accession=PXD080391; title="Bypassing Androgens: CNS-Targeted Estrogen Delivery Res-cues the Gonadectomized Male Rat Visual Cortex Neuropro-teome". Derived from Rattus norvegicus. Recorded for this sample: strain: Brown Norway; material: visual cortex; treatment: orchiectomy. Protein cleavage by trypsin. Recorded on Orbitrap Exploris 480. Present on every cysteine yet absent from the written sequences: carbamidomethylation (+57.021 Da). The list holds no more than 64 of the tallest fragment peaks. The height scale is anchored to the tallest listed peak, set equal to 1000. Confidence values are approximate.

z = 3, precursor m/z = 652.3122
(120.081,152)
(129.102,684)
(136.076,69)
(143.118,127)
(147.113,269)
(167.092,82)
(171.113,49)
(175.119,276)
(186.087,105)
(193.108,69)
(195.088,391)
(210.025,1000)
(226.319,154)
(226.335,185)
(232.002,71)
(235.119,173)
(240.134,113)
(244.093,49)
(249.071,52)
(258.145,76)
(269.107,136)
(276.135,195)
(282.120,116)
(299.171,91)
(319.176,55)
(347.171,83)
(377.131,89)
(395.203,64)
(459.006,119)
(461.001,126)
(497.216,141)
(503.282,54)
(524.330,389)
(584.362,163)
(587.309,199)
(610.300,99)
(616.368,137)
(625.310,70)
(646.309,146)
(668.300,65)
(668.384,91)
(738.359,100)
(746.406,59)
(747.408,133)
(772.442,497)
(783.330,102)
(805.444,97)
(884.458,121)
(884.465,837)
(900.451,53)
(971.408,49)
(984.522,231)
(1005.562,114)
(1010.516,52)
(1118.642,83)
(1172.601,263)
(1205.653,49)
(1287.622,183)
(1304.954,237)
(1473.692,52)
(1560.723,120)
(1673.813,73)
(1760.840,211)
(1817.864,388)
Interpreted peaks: y1 +R 175.119, y5 584.362, y7 +TS 772.442, y9 +PD 984.522, y11 +ST 1172.601, y12 +D 1287.622, y14 +AD 1473.692, y15 +S 1560.723, y16 +L 1673.813, y17 +S 1760.840, y18 +G 1817.864, b2 +HG 195.088, b3 +S 282.120, b4 +L 395.203, b7 +SAD 668.300, b8 +D 783.330, b10 +ST 971.408, a2 167.092, precursor-H2O 3+ 646.309, internal-GSL-H2O 240.134, internal-GSL 258.145
Shortlist:
* HGSLSADDSTPDTSPGVRR (99%)
Mods: none
Precursor mass error: +0.4 ppm
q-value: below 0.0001